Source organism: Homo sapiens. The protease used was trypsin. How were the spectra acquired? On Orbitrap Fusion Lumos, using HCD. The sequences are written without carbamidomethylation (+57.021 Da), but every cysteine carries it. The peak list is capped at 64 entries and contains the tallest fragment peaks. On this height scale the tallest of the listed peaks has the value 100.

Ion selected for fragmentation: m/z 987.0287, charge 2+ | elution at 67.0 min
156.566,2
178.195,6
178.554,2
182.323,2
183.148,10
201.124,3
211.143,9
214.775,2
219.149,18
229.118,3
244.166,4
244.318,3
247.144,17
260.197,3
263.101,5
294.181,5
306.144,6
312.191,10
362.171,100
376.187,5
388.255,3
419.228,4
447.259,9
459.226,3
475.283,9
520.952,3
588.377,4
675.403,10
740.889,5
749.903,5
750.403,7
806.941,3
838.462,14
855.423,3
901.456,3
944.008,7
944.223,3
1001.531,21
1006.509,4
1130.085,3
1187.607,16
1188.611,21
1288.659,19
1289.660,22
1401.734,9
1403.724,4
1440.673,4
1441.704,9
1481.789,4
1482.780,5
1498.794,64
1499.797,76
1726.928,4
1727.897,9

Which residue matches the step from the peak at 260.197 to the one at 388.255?
Taking the difference yields 128.058, in agreement with glutamine (Q), residue mass 128.059.

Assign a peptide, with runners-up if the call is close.
VFDLPLTWYYSLSQIK [confident]

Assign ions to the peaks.
internal-LP-CO 183.148, internal-SL 201.124, internal-LP 211.143, a2 219.149, internal-DL 229.118, b2 247.144, y2 260.197, internal-FD 263.101, internal-PLT-H2O 294.181, internal-PLT 312.191, b3 362.171, internal-FDL 376.187, y3 388.255, y4 475.283, y5 588.377, y6 675.403, y12-H2O^2 740.889, y12^2 749.903, y12^2 isotope 750.403, y7 838.462, y8 1001.531, y9 1187.607, y9 isotope 1188.611, y10 1288.659, y10 isotope 1289.660, y11 1401.734, y12 1498.794, y12 isotope 1499.797